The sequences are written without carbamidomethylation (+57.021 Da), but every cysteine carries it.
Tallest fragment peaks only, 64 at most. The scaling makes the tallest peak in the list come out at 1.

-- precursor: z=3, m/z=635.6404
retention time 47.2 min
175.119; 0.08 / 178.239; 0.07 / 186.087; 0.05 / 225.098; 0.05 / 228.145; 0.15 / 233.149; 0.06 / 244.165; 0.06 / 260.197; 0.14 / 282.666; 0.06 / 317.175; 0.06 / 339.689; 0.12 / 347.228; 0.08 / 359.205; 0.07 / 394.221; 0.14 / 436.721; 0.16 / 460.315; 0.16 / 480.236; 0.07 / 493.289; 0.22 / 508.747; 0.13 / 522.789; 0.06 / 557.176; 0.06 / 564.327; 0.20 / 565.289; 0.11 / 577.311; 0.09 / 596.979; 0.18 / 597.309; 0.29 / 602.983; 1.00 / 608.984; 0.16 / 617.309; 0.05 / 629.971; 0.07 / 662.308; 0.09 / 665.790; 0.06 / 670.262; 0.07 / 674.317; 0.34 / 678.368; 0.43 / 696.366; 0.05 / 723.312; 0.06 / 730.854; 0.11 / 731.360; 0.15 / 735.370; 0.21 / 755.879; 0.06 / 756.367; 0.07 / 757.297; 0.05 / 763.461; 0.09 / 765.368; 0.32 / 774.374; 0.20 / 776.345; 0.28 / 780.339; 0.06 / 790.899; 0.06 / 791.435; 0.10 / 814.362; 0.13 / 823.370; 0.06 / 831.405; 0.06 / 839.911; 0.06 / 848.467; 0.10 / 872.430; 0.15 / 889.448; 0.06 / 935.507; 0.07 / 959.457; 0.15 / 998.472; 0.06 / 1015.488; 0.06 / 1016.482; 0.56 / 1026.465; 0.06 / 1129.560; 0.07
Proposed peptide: RAPS[Phospho]VANIGSHCDLSLK
Confidence: very high, 99%
PTMs: phosphorylation on S4
Precursor mass error: +1.0 ppm
Share of listed intensity explained: 72%
Bond coverage: 11 of 16
Labelled peaks: int(AN) 186.087, int(SH) 225.098, b2 228.145, y2 260.197, b6-H3PO4++ 282.666, b7-H3PO4++ 339.689, y3 347.228, b4-H3PO4 394.221, y7++ 436.721, y4 460.315, y8++ 480.236, b5-H3PO4 493.289, y9++ 508.747, b6-H3PO4 564.327, y10++ 565.289, parent-H3PO4+++ 602.983, parent-NH3+++ 629.971, b6 662.308, b12++ 665.790, b13-H3PO4++ 674.317, b7-H3PO4 678.368, b13++ 723.312, b14-H3PO4++ 730.854, b14-H3PO4++ isotope 731.360, y6 735.370, b15-H3PO4++ 774.374, b7 776.345, b15-H2O++ 814.362, b15++ 823.370, b9-H3PO4 848.467, y7 872.430, b10-H3PO4 935.507, y8 959.457, y9-H2O 998.472, b10-H2O 1015.488, y9 1016.482, y10 1129.560

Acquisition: The sample material stems from Mus musculus. Sample details: strain: C57; material: sensorimotor cortex homogenate; treatment: monomeric alpha-synuclein (control); time: 3 months post-injection; extract: phosphopeptide enrichment (PolyMAC). Proteins were proteolysed with trypsin. MS/MS on Orbitrap Fusion Lumos, fragmentation by HCD.